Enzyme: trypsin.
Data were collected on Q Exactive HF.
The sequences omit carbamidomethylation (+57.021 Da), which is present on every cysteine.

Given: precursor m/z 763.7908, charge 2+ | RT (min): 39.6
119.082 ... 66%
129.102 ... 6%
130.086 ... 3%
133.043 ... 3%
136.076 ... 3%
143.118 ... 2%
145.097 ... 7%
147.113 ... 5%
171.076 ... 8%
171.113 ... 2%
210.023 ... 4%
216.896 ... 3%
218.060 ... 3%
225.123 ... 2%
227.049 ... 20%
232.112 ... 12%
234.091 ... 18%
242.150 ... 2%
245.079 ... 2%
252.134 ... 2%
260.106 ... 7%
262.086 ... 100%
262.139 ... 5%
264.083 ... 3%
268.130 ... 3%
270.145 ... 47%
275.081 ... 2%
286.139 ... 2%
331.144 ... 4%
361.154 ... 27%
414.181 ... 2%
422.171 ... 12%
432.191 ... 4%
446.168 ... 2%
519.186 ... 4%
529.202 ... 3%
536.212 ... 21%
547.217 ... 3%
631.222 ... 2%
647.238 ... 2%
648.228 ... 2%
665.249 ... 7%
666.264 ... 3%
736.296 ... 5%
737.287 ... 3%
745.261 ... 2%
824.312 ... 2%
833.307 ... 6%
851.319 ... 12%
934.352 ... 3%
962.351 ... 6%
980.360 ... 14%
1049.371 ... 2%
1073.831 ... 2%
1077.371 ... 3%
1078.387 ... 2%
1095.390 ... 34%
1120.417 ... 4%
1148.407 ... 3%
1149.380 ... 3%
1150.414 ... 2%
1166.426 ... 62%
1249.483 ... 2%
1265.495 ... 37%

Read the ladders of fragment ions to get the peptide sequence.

Taking the precursor at m/z 763.7908 with its charge of 2+, we get a neutral mass of 1525.567 Da.

y ions read from the C-terminal end; the starting point is water plus a proton (19.018):
y1 147.113: +128.095 = K
y2 262.139: +115.026 = D
y3 422.171: +160.032 = C(+57.02)
y4 536.212: +114.041 = N
y5 665.249: +129.037 = E
y6 736.296: +71.047 = A
y7 851.319: +115.023 = a mass that would fit D
y8 980.360: +129.041 = E
y9 1095.390: +115.030 = D
y10 1166.426: +71.036 = A
y11 1265.495: +99.069 = V
Last y -> MH+ (whole peptide): 261.08 = tentatively C(+57.02) + T, or M(+15.99) + N, order unknown

b series, read from the N-terminus, starting from a proton (1.007):
b2 262.086: +261.079 = tentatively C(+57.02) + T, or M(+15.99) + N, order unknown
b3 361.154: +99.068 = V
b4 432.191: +71.037 = A
b5 547.217: +115.026 = D

From these steps alone: <gap 261.079>VADE<gap 115.023>AENCDK.

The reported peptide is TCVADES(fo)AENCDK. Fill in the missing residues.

Gap 261.079 -> TC(cam) (261.078)
Gap 115.023 -> S(fo) (115.027)
Its calculated mass is 1525.566 Da, and the precursor gives 1525.567.

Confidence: strong
Peak assignments: y1-H2O at 129.102 | y1-NH3 at 130.086 | imm(C(cam)) at 133.043 | internal-VA-CO at 143.118 | y1 at 147.113 | internal-VA at 171.113 | internal-CV-CO at 232.112 | a2 at 234.091 | internal-DE at 245.079 | internal-CV at 260.106 | b2 at 262.086 | y2 at 262.139 | internal-NC at 275.081 | internal-VAD at 286.139 | internal-CVA at 331.144 | b3 at 361.154 | b4-H2O at 414.181 | y3 at 422.171 | b4 at 432.191 | internal-CVAD at 446.168 | y4-NH3 at 519.186 | b5-H2O at 529.202 | y4 at 536.212 | b5 at 547.217 | y5-NH3 at 648.228 | y5 at 665.249 | y6 at 736.296 | y7-H2O at 833.307 | y7 at 851.319 | y8-H2O at 962.351 | y8 at 980.360 | y9-H2O at 1077.371 | y9 at 1095.390 | y10-H2O at 1148.407 | y10 at 1166.426 | y11 at 1265.495